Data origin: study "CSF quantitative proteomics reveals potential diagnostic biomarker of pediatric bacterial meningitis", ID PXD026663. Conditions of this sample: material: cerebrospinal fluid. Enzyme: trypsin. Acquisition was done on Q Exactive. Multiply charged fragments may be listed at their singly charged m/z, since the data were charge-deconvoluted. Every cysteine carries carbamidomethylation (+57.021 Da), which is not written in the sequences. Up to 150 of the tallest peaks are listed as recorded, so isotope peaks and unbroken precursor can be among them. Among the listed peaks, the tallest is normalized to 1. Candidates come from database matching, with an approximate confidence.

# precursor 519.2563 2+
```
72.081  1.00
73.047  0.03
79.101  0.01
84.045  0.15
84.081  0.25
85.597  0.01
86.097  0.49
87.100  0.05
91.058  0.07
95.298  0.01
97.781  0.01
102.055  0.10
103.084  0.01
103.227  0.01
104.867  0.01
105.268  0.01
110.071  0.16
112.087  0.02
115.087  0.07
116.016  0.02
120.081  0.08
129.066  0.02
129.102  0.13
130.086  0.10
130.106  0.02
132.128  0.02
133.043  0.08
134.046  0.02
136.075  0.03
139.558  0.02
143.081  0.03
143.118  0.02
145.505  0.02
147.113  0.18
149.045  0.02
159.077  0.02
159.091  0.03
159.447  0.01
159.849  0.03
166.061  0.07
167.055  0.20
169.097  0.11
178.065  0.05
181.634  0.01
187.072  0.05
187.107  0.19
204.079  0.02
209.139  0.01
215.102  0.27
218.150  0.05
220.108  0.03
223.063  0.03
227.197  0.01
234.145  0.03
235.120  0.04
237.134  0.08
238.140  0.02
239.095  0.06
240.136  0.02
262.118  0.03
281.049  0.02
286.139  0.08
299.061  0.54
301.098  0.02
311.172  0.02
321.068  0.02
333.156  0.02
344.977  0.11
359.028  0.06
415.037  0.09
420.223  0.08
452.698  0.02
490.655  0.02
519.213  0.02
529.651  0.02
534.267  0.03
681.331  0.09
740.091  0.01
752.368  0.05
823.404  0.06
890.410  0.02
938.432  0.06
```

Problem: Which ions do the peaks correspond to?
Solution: imm(V) = 72.081, imm(K-NH3) = 84.081, imm(F) = 120.081, y1-H2O = 129.102, y1-NH3 = 130.086, y1-H2O isotope = 130.106, y1 = 147.113, imm(W) = 159.091, a2 = 187.107, b2 = 215.102, y2 = 234.145, b3 = 286.139, AFN internal = 333.156, y3 = 420.223, y4 = 534.267, y5 = 681.331, y6 = 752.368, y7 = 823.404, y8 = 938.432

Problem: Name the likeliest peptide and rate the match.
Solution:
1. VDAAFNWSK 0.99